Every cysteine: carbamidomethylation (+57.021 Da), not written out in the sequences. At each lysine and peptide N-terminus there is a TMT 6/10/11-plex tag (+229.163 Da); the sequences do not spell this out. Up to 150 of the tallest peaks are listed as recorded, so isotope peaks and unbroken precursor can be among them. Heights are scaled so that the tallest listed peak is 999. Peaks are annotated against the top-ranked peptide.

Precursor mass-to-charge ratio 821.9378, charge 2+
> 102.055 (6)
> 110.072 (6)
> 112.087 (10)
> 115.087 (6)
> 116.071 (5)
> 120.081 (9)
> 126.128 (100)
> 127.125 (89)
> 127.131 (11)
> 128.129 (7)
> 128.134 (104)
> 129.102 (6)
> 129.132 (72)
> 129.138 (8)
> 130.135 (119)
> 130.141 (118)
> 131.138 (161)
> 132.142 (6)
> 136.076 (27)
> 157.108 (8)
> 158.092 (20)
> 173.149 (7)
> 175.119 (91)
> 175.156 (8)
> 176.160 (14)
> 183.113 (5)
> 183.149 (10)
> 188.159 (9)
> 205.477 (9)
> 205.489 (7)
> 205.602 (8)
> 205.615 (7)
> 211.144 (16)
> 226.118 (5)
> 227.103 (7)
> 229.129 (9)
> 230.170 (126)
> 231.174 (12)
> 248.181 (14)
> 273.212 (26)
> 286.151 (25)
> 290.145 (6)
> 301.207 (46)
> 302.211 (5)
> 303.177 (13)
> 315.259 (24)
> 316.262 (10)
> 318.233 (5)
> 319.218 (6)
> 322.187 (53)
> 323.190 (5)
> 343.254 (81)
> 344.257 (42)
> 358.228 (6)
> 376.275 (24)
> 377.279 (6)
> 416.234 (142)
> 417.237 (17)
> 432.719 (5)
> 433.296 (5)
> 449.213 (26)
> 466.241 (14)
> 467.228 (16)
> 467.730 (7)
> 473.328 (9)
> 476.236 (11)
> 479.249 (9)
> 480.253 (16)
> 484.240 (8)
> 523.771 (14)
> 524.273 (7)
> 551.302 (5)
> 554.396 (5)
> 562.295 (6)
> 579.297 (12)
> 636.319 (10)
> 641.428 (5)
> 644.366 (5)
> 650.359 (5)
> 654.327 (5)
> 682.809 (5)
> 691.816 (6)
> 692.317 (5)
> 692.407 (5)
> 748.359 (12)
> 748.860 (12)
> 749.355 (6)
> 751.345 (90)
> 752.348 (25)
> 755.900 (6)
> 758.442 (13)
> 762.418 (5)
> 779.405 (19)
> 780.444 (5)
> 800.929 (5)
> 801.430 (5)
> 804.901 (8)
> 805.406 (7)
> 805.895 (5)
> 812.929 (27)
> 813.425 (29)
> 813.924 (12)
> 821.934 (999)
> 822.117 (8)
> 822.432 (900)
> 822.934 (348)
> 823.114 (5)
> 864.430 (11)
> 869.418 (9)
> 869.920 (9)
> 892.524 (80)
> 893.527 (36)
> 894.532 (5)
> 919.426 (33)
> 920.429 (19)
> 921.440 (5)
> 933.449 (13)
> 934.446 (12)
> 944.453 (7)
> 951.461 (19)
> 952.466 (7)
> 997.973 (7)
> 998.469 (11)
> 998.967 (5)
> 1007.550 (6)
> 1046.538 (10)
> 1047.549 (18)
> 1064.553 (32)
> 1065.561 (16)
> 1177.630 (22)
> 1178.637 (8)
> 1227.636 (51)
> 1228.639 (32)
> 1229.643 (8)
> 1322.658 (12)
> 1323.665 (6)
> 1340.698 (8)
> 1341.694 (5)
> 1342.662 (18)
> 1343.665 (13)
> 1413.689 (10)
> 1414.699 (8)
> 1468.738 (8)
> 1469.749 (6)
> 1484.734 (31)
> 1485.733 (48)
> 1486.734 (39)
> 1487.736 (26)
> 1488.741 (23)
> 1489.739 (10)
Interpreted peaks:
175.119: y1 +R
303.177: y3 +GA
466.241: y4 +Y
692.407: y6 +LL
892.524: y8 +IS
1007.550: y9 +D
1227.636: y11 +YG
1342.662: y12 +D
301.207: b1 +A
416.234: b2 +D
579.297: b3 +Y
636.319: b4 +G
751.345: b5 +D
864.430: b6 +I
951.461: b7 +S
1064.553: b8 +L
1177.630: b9 +L
1340.698: b10 +Y
157.108: y1-H2O
158.092: y1-NH3
229.129: y2-NH3
286.151: y3-NH3
449.213: y4-NH3
562.295: y5-NH3
762.418: y7-NH3
1047.549: y10-NH3
933.449: b7-H2O
1046.538: b8-H2O
273.212: a1
551.302: a3
812.929: prec-H2O^2
821.934: prec^2
112.087: immonium R-NH3
136.076: immonium Y
230.170: tag ion
126.128: reporter ion
127.125: reporter ion
127.131: reporter ion
128.129: reporter ion
128.134: reporter ion
129.132: reporter ion
129.138: reporter ion
130.135: reporter ion
130.141: reporter ion
131.138: reporter ion
132.142: reporter ion isotope
231.174: tag ion isotope
302.211: b1 isotope
417.237: b2 isotope
752.348: b5 isotope
813.425: prec-H2O^2 isotope
813.924: prec-H2O^2 2nd isotope
822.432: prec^2 isotope
822.934: prec^2 2nd isotope
893.527: y8 isotope
894.532: y8 2nd isotope
934.446: b7-H2O isotope
952.466: b7 isotope
1065.561: b8 isotope
1178.637: b9 isotope
1228.639: y11 isotope
1229.643: y11 2nd isotope
1341.694: b10 isotope
1343.665: y12 isotope
Proposed sequence: ADYGDISLLYGAR [99%]
Molecular formula: C71[13C]4H116N17[15N]O23; Mass error: +2.8 ppm; Intensity explained: 81%; Bond coverage: 11 of 12; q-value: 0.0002; Source protein: Hydrogenase (DQK91_21740, A0A6P1ZBM7); Taxon: Oceanidesulfovibrio marinus; Precursor neutral mass: 1641.861 Da

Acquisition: The sample comes from Oceanidesulfovibrio marinus. Protein cleavage by trypsin. Acquired on Q Exactive Plus with HCD.